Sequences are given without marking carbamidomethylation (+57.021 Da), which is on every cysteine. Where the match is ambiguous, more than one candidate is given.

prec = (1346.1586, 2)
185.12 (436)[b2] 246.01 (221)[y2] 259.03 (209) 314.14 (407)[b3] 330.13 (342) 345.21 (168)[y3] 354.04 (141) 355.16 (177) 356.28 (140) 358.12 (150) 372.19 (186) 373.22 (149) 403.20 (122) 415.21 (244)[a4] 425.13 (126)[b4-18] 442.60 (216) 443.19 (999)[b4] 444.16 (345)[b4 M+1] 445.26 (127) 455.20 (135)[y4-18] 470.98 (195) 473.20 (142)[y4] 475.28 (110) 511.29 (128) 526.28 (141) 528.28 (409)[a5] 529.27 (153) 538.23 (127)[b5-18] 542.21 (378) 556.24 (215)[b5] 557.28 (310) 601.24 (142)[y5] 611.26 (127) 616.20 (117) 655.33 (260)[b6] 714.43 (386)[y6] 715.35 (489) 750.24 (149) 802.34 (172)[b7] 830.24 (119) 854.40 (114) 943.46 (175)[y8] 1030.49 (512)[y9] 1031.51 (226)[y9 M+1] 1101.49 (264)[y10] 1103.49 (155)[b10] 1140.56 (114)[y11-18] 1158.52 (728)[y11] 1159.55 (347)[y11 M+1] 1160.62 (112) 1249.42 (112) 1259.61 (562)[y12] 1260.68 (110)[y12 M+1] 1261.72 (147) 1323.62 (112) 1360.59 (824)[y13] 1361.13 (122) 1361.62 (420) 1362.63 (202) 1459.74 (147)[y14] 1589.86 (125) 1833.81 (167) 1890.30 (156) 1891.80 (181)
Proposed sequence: LAEEIVFGDEEVTTGASNDLQQVAR
Confidence: 0.99
Modifications: none
Precursor error: -0.3 ppm
Intensity explained: 59%
Cleavages seen: 19 of 24
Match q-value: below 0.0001
Protein match: ATP-dependent zinc metalloprotease FtsH (ftsH, Q10Y67)
Observed mass: 2690.303 Da
Order not fixed by the main ion series: L1-A2, G8-E10, N18-D19, A24-R25

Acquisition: Sample species: Trichodesmium erythraeum IMS101. Conditions of this sample: strain: IMS101. The digest was prepared with trypsin. Acquisition was done on Orbitrap Fusion. MS2 resolution: low (0.5 m/z tolerance).